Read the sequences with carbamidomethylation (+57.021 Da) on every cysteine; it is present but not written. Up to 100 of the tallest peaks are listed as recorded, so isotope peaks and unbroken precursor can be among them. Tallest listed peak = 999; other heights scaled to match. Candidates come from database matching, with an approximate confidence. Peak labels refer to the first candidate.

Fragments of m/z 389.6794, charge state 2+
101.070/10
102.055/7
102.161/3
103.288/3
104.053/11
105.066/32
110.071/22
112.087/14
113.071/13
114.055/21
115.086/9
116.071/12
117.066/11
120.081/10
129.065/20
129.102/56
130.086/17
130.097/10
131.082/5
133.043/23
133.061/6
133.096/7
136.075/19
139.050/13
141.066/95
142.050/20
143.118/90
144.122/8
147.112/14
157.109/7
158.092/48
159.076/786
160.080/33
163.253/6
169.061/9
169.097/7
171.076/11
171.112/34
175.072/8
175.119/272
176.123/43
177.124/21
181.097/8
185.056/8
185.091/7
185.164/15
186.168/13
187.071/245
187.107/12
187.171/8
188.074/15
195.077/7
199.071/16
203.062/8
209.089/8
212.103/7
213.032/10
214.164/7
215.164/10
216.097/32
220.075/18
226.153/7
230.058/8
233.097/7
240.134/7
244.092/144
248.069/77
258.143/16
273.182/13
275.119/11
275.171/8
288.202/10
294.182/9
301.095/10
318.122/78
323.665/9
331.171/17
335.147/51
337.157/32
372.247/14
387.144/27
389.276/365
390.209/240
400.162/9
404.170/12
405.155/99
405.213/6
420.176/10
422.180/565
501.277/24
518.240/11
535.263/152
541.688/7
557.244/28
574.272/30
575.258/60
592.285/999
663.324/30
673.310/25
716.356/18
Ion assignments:
| m/z | ion |
|---|---|
| 175.119 | y1 |
| 335.147 | y2 |
| 422.180 | y3 |
| 535.263 | y4 |
| 592.285 | y5 |
| 663.324 | y6 |
| 187.071 | b2 |
| 244.092 | b3 |
| 157.109 | y1-H2O |
| 158.092 | y1-NH3 |
| 318.122 | y2-NH3 |
| 404.170 | y3-H2O |
| 405.155 | y3-NH3 |
| 518.240 | y4-NH3 |
| 574.272 | y5-H2O |
| 575.258 | y5-NH3 |
| 169.061 | b2-H2O |
| 159.076 | a2 |
| 216.097 | a3 |
| 101.070 | AG-CO internal |
| 129.065 | AG internal |
| 143.118 | GL-CO internal |
| 171.112 | GL internal |
| 220.075 | SC-CO internal |
| 230.058 | SC-H2O internal |
| 240.134 | GLS-H2O internal |
| 248.069 | SC internal |
| 258.143 | GLS internal |
| 112.087 | immonium R-NH3 |
| 133.043 | immonium C(cam) |
| 144.122 | GL-CO internal M+1 |
| 160.080 | a2 M+1 |
| 176.123 | y1 M+1 |
| 188.074 | b2 M+1 |
Best match: DAGLSCR
Assignment confidence: firm
Molecular formula: C29H51N11O12S
Calculated monoisotopic mass: 777.3439 Da
Intensity explained: 73%
Measured neutral mass: 777.344 Da
Stretches of unproven order: none

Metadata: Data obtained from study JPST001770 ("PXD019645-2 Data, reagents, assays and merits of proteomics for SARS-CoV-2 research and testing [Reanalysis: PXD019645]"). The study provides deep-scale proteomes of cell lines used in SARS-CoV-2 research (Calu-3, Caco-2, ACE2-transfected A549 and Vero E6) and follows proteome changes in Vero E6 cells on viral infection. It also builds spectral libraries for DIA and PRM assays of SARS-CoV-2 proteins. Cleaved with trypsin. The spectra were recorded on Orbitrap Fusion Lumos.